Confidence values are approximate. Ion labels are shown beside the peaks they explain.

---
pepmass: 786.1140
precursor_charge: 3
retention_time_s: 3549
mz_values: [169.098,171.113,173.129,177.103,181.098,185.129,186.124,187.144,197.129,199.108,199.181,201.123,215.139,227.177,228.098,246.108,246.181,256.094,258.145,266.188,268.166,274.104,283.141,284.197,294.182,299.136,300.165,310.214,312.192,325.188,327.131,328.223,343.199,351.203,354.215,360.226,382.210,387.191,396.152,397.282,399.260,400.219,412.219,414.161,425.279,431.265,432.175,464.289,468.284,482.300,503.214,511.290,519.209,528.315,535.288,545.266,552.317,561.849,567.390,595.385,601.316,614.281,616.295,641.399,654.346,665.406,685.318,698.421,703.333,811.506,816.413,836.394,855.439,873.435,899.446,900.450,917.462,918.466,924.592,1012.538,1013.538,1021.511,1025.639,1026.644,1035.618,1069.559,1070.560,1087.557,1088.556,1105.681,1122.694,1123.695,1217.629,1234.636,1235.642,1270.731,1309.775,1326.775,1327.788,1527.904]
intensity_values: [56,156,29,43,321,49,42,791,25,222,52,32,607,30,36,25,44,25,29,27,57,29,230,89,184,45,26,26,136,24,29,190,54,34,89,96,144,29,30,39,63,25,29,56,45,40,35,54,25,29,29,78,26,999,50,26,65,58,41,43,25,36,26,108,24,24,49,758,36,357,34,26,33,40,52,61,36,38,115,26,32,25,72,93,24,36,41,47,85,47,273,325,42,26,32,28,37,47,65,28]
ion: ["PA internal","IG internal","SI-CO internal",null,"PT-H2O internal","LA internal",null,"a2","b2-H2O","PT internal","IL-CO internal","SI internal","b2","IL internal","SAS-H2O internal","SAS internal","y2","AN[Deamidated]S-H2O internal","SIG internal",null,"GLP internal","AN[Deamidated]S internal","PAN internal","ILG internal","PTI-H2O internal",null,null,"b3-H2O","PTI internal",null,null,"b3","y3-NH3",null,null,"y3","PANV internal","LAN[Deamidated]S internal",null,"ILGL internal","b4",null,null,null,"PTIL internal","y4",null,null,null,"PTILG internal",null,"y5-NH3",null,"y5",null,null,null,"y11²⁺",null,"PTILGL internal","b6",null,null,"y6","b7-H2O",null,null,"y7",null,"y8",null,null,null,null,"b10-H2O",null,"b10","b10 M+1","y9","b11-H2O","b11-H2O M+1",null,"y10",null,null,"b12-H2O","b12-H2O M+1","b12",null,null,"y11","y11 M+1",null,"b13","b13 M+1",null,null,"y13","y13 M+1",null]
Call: TILAN[Deamidated]SASASIGFPTILGLPANVK
Confidence in the match: fairly high
Mods: deamidation on N5 | Precursor mass error: +6.4 ppm | Share of listed intensity explained: 83% | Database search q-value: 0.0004 | Protein: Vitellogenin A (VgA, A0A1L5LBJ0) | Residues: 411-434 | Neutral mass: 2355.320 Da

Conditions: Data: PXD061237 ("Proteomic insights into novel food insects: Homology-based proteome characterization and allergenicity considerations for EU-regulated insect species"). Sample details: material: dried whole insect powder. Proteolytic enzyme: trypsin. Source instrument: Q Exactive HF.